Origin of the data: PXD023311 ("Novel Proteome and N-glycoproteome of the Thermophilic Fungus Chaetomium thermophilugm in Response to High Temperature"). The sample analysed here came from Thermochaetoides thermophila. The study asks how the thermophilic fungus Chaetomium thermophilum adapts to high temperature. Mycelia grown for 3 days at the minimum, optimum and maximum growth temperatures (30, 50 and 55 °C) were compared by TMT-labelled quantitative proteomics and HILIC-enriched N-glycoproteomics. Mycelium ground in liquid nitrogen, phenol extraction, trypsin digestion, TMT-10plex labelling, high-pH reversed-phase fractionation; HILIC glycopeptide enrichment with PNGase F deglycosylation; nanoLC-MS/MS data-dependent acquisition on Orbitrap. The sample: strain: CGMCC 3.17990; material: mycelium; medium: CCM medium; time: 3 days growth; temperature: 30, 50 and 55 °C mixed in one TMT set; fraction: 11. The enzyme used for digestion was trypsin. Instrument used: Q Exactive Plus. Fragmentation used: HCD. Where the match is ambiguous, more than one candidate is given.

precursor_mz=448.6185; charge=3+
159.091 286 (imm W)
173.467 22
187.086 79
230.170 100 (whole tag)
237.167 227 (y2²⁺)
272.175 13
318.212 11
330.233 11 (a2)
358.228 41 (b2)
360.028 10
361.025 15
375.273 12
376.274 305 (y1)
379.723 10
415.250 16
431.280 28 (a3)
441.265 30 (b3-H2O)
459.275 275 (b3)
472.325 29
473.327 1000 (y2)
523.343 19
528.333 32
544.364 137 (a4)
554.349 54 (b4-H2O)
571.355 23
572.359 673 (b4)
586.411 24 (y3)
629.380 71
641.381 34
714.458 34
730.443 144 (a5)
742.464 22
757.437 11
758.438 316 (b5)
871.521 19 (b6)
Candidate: [TMT6plex]-GATLWIPK[TMT6plex]
Certainty: 0.99
Competing matches: none found
PTMs: a TMT 6/10/11-plex tag on the N-terminus and a TMT 6/10/11-plex tag on K8 | Chemical formula: C59[13C]8H108N12[15N]2O14 | Calculated monoisotopic mass: 1342.8379 Da | Mass error: -3.1 ppm | Intensity explained: 89% | Bond coverage: 6 of 7 | Source protein: Fatty acid synthase subunit alpha (CTHT_0037740, G0S866) | Position in protein: 1140-1147 | Taxon: Chaetomium thermophilum | Order not shown by the fragments: G1-A2